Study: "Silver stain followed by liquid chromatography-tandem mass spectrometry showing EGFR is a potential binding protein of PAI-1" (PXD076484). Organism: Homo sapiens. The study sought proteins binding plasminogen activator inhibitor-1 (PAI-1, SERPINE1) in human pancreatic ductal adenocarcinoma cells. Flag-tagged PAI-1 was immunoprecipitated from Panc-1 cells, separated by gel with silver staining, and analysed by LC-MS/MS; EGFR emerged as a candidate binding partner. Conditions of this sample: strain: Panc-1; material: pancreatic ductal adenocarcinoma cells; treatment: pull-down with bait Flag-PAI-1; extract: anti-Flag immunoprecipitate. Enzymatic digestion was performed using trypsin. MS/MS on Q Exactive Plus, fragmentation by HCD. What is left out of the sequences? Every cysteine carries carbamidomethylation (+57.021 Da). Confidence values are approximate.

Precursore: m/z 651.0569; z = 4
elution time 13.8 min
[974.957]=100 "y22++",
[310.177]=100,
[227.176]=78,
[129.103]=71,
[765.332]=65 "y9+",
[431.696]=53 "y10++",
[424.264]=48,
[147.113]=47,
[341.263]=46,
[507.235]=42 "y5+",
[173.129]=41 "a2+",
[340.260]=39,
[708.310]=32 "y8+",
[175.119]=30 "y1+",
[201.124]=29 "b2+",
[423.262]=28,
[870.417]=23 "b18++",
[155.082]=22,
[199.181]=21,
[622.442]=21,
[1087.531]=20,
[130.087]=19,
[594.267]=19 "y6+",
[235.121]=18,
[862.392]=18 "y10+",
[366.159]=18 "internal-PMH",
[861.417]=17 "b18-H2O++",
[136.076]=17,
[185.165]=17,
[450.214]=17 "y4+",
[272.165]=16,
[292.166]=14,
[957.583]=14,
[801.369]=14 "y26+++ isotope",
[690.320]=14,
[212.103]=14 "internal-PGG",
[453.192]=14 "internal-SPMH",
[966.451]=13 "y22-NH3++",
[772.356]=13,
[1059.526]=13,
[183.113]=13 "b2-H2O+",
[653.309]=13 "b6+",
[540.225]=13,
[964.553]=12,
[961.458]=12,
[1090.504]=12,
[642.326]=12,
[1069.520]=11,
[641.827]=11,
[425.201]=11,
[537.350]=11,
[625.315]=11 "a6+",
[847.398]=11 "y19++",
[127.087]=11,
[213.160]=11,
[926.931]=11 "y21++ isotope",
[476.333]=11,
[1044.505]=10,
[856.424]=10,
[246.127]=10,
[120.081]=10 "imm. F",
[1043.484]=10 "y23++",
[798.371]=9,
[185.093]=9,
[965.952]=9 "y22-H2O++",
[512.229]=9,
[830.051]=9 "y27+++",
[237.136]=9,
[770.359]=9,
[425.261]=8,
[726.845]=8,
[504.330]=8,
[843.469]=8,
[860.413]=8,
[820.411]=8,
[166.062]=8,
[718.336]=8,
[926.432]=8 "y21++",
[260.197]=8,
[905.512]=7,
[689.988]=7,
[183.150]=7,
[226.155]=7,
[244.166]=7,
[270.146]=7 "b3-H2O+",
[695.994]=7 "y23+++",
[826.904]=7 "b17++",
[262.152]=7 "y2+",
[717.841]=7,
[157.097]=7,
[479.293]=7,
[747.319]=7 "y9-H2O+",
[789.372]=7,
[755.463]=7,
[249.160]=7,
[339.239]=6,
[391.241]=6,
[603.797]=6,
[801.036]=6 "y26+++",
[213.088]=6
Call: ISSPMHPSAGGQR[Dimethyl]GGFGSPGGGSGGMSR
Confidence: 0.80
Close rivals: -